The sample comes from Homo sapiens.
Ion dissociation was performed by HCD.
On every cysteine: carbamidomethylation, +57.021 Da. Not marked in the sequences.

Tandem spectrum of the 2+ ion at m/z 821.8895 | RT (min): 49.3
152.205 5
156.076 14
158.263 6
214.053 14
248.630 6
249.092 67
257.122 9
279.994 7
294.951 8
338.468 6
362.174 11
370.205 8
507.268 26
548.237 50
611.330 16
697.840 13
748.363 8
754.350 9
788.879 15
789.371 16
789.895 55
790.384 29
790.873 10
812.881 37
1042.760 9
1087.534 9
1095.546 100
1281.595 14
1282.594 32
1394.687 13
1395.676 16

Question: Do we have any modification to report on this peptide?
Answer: Yes, modified as follows: oxidation on M2.

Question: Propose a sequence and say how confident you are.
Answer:
* TM[Oxidation]IGEPMNFVHLTH: 99%

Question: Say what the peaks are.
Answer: 156.076 (y(1)), 257.122 (y(2)), 370.205 (y(3)), 507.268 (y(4)), 1095.546 (y(9)), 1281.595 (y(11)), 1394.687 (y(12)), 697.840 (y(12)++), 249.092 (b(2)), 362.174 (b(3)), 548.237 (b(5)), 812.881 (prec-H2O++)